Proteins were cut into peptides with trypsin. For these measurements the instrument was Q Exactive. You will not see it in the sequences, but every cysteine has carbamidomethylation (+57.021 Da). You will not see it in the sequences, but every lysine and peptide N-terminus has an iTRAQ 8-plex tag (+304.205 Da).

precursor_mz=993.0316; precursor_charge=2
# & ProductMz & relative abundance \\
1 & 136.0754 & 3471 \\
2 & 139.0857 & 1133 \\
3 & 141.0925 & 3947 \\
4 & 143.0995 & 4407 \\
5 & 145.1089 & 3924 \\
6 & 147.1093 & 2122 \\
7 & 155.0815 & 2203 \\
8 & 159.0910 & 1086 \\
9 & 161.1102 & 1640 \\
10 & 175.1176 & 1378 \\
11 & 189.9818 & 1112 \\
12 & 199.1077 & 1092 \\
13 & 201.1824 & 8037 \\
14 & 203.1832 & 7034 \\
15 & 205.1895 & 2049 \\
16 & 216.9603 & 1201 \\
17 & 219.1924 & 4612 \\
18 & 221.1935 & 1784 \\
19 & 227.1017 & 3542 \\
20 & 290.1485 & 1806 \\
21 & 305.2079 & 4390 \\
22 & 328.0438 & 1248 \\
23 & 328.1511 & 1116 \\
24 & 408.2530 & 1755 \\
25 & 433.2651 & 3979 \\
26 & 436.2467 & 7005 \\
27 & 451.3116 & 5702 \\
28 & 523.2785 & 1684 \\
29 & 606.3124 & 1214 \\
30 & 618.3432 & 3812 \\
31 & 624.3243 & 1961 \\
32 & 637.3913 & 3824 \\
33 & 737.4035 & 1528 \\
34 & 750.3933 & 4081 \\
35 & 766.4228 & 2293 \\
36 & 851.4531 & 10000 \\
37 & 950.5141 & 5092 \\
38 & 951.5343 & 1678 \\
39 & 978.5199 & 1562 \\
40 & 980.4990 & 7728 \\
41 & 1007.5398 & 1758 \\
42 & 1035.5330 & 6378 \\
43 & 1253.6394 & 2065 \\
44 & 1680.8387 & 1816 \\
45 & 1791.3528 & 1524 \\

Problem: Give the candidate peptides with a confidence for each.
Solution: MSTLNVGPDEWK
Certainty: 99%
Alternative assignments: n/a

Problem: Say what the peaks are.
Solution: 159.0910 imm(W), 305.2079 cleaved tag, 408.2530 a1, 436.2467 b1, 451.3116 y1, 523.2785 b2, 606.3124 b3-H2O, 624.3243 b3, 637.3913 y2, 737.4035 b4, 766.4228 y3, 851.4531 b5, 950.5141 b6, 978.5199 y5, 1007.5398 b7, 1035.5330 y6

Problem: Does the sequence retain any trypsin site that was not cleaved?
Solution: No missed cleavages.

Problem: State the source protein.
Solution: MHC class I antigen (A0A141BTL5), residues 255 to 266 (shared; other genes: 17).